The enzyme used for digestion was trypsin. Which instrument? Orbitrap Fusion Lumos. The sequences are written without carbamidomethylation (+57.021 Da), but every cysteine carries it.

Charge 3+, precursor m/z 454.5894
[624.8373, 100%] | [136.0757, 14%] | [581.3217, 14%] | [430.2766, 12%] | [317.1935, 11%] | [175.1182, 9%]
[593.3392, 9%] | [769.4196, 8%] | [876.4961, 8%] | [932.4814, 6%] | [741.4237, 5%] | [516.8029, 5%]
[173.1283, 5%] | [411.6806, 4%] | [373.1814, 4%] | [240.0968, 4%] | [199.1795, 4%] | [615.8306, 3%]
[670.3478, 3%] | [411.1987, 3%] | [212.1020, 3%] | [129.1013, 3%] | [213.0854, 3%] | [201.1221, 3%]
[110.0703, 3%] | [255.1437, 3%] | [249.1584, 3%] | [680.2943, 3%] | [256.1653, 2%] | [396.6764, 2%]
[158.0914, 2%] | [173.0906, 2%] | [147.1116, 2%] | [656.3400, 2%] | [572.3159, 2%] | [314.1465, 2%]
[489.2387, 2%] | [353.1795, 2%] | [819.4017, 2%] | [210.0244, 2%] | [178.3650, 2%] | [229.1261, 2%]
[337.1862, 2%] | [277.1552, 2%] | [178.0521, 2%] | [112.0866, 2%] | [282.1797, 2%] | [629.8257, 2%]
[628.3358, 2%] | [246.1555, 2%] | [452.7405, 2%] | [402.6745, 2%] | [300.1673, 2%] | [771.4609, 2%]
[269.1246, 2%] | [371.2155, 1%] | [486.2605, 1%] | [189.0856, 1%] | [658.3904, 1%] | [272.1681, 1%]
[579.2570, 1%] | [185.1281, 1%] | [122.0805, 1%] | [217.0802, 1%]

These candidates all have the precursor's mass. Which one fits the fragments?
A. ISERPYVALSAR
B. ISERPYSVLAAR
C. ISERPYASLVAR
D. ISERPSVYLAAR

D, sequence ISERPSVYLAAR.

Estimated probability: 99%
Peak identities: 112.0866 (Imm-R-NH3), 136.0757 (Imm-Y), 158.0914 (y1-NH3), 173.1283 (a2), 175.1182 (y1), 185.1281 (LA internal), 189.0856 (SE-CO internal), 201.1221 (b2), 217.0802 (SE internal), 229.1261 (y2-NH3), 246.1555 (y2), 249.1584 (YL-CO internal), 256.1653 (LAA internal), 277.1552 (YL internal), 300.1673 (y3-NH3), 317.1935 (y3), 373.1814 (SER internal), 430.2766 (y4), 486.2605 (b4), 516.8029 (y9 2+), 572.3159 (y10-H2O 2+), 581.3217 (y10 2+), 593.3392 (y5), 615.8306 (y11-H2O 2+), 624.8373 (y11 2+), 670.3478 (b6), 741.4237 (a7), 769.4196 (b7), 876.4961 (y8), 932.4814 (b8)